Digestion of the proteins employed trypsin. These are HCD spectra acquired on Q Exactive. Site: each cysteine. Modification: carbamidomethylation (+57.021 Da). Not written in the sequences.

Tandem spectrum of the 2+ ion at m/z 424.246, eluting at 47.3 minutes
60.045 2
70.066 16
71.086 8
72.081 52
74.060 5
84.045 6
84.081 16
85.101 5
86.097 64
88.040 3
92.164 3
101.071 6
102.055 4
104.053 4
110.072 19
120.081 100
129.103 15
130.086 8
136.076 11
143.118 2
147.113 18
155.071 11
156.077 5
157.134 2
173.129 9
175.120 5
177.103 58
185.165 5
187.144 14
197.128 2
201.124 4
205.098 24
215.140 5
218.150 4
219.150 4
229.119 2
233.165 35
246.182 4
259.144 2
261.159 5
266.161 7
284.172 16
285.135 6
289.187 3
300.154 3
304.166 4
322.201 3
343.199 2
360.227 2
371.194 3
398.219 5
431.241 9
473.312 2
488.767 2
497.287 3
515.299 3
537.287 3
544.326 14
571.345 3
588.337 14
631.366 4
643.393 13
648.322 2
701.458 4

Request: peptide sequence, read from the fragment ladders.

The precursor, m/z 424.246 with charge state 2+, has neutral mass 846.477 Da.

y ions, from the C-terminus, starting at water plus a proton (19.018):
y1 147.113: +128.095 = K
y2 284.172: +137.059 = H
y3 431.241: +147.069 = F
y4 544.326: +113.085 = L/I
y5 643.393: +99.067 = V
Final y -> MH+: 204.09 = possibly F + G (order not shown)

The b-ion series, read from the N-terminus, with a start of 1.007 (one proton):
b2 205.098: +204.091 = possibly F + G (order not shown)
b3 304.166: +99.068 = V

That gives [204.091]VLFHK; these steps do not settle the rest. L stands for leucine or isoleucine, which have the same mass.

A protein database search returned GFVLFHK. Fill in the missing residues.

204.091 = GF (calculated 204.090)
Whole peptide: calculated 846.475 Da, measured 846.477.

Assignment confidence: very strong
Annotated peaks:
mz,ion
120.08,immonium F
86.10,immonium L/I
177.10,a2
72.08,immonium V
233.17,internal-LF-CO
205.10,b2
110.07,immonium H
147.11,y1
284.17,y2
84.08,immonium K-NH3
129.10,y1-H2O
544.33,y4
643.39,y5
431.24,y3
130.09,y1-NH3
266.16,y2-H2O
285.14,internal-FH
261.16,internal-LF
398.22,internal-LFH
304.17,b3
497.29,internal-VLFH
322.20,y5^2
360.23,internal-FVL